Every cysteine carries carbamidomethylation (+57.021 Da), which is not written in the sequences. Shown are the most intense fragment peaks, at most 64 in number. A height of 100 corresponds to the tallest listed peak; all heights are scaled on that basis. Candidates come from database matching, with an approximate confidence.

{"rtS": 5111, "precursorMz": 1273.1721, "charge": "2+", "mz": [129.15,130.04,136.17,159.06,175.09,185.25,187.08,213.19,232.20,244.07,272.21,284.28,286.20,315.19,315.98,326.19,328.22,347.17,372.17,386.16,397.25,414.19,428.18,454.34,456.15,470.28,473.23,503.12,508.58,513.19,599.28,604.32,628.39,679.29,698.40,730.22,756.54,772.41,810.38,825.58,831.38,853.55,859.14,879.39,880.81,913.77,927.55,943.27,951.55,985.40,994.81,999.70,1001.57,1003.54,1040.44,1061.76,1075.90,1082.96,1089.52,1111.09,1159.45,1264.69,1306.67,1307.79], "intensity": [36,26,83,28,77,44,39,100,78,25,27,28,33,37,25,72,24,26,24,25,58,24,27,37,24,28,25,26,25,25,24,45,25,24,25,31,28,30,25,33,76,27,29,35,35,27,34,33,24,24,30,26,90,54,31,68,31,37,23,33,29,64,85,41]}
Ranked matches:
#1 VLLVDAGEQSNLPAHGIGGLLGSDGR: 0.90
Elemental formula: C109H181N33O37; Error: +0.0 ppm; Matched intensity: 33%; Source protein: Methyltransferase type 11 (MSMEI_4202, I7GD84); Observed mass: 2544.330 Da; Order not fixed by the main ion series: V1-L2, V4-D5, A6-L12, P13-H15, G16-I17, G18-L20, L21-S23
Interpreted peaks:
| m/z | ion |
|---|---|
| 175.09 | y1 |
| 232.20 | y2 |
| 347.17 | y3 |
| 604.32 | y6 |
| 831.38 | y9 |
| 1001.57 | y11 |
| 1306.67 | y14 |
| 1003.54 | y21^2 |
| 213.19 | b2 |
| 326.19 | b3 |
| 473.23 | y5-H2O |
| 185.25 | a2 |
| 1307.79 | y14 M+1 |

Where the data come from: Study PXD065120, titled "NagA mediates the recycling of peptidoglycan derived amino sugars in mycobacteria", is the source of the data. This sample is of Mycolicibacterium smegmatis origin. Conditions of this sample: material: whole cells; medium: Middlebrook 7H9; time: mid-exponential phase (OD600 0.8); genotype: wild type. Peptides were generated by digestion with trypsin. Instrument of acquisition: Orbitrap Fusion. Fragment m/z values are accurate only to about 0.5.